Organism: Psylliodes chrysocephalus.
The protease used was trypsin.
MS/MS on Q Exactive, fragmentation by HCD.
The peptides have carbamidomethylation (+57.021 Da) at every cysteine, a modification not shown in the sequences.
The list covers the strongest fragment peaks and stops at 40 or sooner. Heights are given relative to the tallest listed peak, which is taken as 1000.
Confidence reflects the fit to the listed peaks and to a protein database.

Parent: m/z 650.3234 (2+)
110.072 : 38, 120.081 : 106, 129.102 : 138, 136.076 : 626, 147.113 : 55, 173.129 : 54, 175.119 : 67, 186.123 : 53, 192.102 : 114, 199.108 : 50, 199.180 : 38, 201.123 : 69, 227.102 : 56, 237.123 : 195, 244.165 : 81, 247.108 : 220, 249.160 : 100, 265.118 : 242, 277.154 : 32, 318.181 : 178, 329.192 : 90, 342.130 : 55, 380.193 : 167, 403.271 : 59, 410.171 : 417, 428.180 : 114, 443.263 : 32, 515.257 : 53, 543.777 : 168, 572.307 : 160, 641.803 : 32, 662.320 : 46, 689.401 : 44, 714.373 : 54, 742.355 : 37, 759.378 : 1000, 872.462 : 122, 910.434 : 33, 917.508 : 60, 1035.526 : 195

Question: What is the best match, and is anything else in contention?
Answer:
  YTYLPFGEGPR	almost certain

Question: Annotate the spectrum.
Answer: 759.378 [y7]; 136.076 [imm(Y)]; 410.171 [b3-H2O]; 265.118 [b2]; 247.108 [b2-H2O]; 237.123 [a2]; 1035.526 [y9]; 380.193 [y7++]; 872.462 [y8]; 428.180 [b3]; 120.081 [imm(F)]; 249.160 [YL-CO internal]; 329.192 [y3]; 175.119 [y1]; 515.257 [y5]; 662.320 [y6]; 742.355 [y7-NH3]; 277.154 [YL internal]; 641.803 [prec-NH3++]

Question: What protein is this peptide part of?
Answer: Cytochrome P450 (PSYICH_LOCUS11538, A0A9P0GI74), residues 429 to 439.